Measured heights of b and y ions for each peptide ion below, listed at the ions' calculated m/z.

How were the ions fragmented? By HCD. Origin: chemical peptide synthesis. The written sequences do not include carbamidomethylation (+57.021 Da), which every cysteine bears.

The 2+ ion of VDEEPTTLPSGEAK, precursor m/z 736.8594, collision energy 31
147.113 = 5.6 y1
215.103 = 50.7 b2
218.150 = 9.0 y2
344.145 = 41.1 b3
347.193 = 1.2 y3
404.214 = 6.4 y4
452.243 = 1.3 y9^2+
473.188 = 16.5 b4
491.246 = 3.2 y5
500.769 = 17.6 y10^2+
588.299 = 90.7 y6
629.812 = 0.2 y12^2+
671.288 = 0.1 b6
687.325 = 0.1 y13^2+
701.383 = 16.3 y7
772.336 = 0.1 b7
802.430 = 15.4 y8
885.420 = 0.1 b8
903.478 = 13.1 y9
1000.531 = 100.0 y10
1129.573 = 2.7 y11
1255.569 = 0.4 b12
1258.616 = 2.7 y12
1326.606 = 0.1 b13
1373.643 = 2.7 y13

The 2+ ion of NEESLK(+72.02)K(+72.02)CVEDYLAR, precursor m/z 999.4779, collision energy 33
175.119 = 60.6 y1
244.093 = 87.0 b2
246.156 = 30.4 y2
359.240 = 33.1 y3
373.135 = 65.1 b3
460.167 = 34.6 b4
522.303 = 100.0 y4
573.251 = 13.4 b5
637.330 = 49.0 y5
766.373 = 49.7 y6
773.368 = 14.4 b6
865.441 = 50.2 y7

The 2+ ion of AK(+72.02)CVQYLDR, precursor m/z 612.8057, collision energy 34
175.119 = 83.9 y1
272.160 = 84.7 b2
290.146 = 25.9 y2
403.230 = 18.9 y3
566.293 = 61.4 y4
694.352 = 82.8 y5
793.420 = 100.0 y6
822.381 = 6.6 b6

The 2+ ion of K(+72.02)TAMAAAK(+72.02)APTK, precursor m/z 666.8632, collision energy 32
147.113 = 35.4 y1
248.160 = 4.0 y2
302.171 = 64.2 b2
345.213 = 97.0 y3
373.208 = 100.0 b3
416.250 = 55.4 y4
504.249 = 17.2 b4
575.286 = 12.8 b5
687.404 = 41.3 y6
758.441 = 67.2 y7
829.478 = 93.1 y8
960.518 = 34.0 y9
1031.555 = 85.3 y10
1085.566 = 33.1 b10
1132.603 = 50.0 y11

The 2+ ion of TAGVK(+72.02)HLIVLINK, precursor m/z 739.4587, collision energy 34
147.113 = 45.2 y1
173.092 = 20.3 b2
230.114 = 40.7 b3
261.156 = 100.0 y2
329.182 = 13.0 b4
374.240 = 28.6 y3
487.324 = 30.6 y4
496.300 = 7.8 b9^2+
529.298 = 5.9 b5
575.371 = 13.5 y9^2+
586.392 = 17.0 y5
653.416 = 9.5 y11^2+
666.357 = 28.7 b6
688.935 = 8.9 y12^2+
699.476 = 20.1 y6
812.560 = 22.1 y7
892.525 = 66.0 b8
949.619 = 35.3 y8
991.594 = 79.6 b9
1104.678 = 52.0 b10
1149.735 = 22.2 y9
1217.762 = 16.7 b11
1305.825 = 5.4 y11

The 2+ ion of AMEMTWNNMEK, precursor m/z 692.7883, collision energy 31
147.113 = 72.6 y1
203.085 = 100.0 b2
276.155 = 24.8 y2
318.145 = 1.0 y5^2+
332.127 = 69.3 b3
407.196 = 9.9 y3
411.184 = 1.2 y6^2+
521.239 = 19.0 y4
527.228 = 1.8 y8^2+
564.216 = 4.9 b5
635.282 = 31.8 y5
821.361 = 90.4 y6
864.338 = 3.7 b7
922.409 = 68.9 y7
1053.449 = 43.9 y8
1182.492 = 53.7 y9

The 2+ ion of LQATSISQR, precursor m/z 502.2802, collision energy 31
175.119 = 13.9 y1
242.150 = 41.8 b2
295.666 = 0.3 y5^2+
303.178 = 1.8 y2
313.187 = 7.7 b3
346.190 = 1.2 y6^2+
381.709 = 0.2 y7^2+
390.210 = 11.6 y3
414.235 = 0.7 b4
445.738 = 2.0 y8^2+
503.294 = 100.0 y4
590.326 = 15.9 y5
614.351 = 0.1 b6
691.373 = 30.4 y6
762.410 = 81.0 y7
829.441 = 0.3 b8
890.469 = 2.9 y8

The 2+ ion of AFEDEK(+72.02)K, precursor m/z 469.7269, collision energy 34
147.113 = 13.4 y1
219.113 = 28.2 b2
347.229 = 61.0 y2
348.155 = 0.9 b3
434.208 = 3.6 y6^2+
463.182 = 0.8 b4
476.271 = 19.4 y3
591.298 = 55.8 y4
720.341 = 100.0 y5
867.409 = 13.9 y6